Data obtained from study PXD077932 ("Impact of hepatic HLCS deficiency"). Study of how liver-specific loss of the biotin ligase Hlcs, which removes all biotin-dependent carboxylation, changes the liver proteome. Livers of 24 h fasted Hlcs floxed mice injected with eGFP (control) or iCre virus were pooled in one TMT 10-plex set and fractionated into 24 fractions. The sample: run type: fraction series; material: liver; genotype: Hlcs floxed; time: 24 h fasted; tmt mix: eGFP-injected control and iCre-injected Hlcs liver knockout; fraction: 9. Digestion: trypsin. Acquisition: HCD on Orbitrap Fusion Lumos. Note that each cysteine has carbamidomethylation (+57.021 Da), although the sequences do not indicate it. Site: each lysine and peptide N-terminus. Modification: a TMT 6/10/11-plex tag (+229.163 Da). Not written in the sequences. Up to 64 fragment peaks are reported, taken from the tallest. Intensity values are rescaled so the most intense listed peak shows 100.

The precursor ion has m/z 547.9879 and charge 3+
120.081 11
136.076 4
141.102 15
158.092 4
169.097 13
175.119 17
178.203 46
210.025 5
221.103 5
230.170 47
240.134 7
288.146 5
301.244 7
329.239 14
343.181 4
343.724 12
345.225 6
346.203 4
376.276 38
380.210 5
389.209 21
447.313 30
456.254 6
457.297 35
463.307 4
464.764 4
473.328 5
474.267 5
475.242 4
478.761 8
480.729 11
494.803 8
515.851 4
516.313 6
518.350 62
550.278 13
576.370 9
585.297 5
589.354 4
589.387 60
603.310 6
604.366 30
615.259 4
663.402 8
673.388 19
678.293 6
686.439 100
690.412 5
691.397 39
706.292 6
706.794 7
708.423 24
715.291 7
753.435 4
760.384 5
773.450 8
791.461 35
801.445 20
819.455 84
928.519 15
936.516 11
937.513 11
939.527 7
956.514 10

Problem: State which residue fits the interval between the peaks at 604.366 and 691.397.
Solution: Taking the difference yields 87.031, in agreement with serine (S), residue mass 87.032.

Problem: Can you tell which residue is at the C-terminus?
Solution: It is lysine (K).

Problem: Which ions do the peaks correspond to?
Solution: 376.28 y1, 447.31 y2, 518.35 y3, 589.39 y4, 686.44 y5, 343.72 y5 2+, 329.24 b1, 457.30 b2, 604.37 b3, 691.40 b4, 819.46 b5, 956.51 b6, 478.76 b6 2+, 673.39 b4-H2O, 801.45 b5-H2O, 301.24 a1, 576.37 a3, 663.40 a4, 791.46 a5, 928.52 a6, 141.10 int. PA-CO, 169.10 int. PA, 240.13 int. PAA, 120.08 Imm-F, 230.17 whole tag

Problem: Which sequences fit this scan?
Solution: VQFSQHPAAAK (prob. 0.99)